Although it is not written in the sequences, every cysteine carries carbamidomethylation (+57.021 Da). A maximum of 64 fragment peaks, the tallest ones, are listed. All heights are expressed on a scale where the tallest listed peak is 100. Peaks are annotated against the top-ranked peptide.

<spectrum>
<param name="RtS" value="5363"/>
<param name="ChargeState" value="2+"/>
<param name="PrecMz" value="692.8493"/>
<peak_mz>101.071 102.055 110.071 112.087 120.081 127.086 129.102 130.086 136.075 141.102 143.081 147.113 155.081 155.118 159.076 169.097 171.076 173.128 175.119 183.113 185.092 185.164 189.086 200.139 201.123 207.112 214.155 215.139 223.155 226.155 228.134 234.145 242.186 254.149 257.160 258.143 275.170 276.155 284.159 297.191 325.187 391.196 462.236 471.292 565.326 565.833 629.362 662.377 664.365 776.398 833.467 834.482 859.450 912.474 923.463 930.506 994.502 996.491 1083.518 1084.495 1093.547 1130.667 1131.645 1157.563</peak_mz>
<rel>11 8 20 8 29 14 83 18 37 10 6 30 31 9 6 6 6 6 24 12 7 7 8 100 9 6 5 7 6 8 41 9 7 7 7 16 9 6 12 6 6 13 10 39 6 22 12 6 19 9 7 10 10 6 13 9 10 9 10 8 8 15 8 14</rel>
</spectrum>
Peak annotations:
200.139	a2
129.102	y1-H2O
228.134	b2
471.292	y4
136.075	Y immonium
147.113	y1
120.081	F immonium
130.086	y1-NH3
258.143	y2-NH3
1157.563	y10
391.196	b3
923.463	y8
629.362	y6
101.071	Q immonium
462.236	b4
994.502	y9
275.170	y2
776.398	y7
930.506	y9-CH4SO
257.160	y2-H2O
159.076	GT internal
325.187	PVQ internal
Candidate: NIYAFM[Oxidation]GTPVQK [high]
PTMs: oxidation on M6; Chemical formula: C63H97N15O18S; Theoretical neutral mass: 1383.6857 Da; Precursor error: -1.2 ppm; Intensity explained: 56%; Source protein: Proliferation marker protein Ki-67 (MKI67, P46013); Species: Homo sapiens; Order not fixed by the main ion series: N1-I2, G7-T8, P9-V10

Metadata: Sample source (organism): Homo sapiens. Sample conditions: strain: primary erythroid progenitor (CFU-E) cells; material: whole cell lysate; clinical group: healthy donor; treatment: unstimulated, growth factor deprived; method: label-free LC-MS/MS, Q Exactive. Protease used: trypsin. Frag. method: HCD.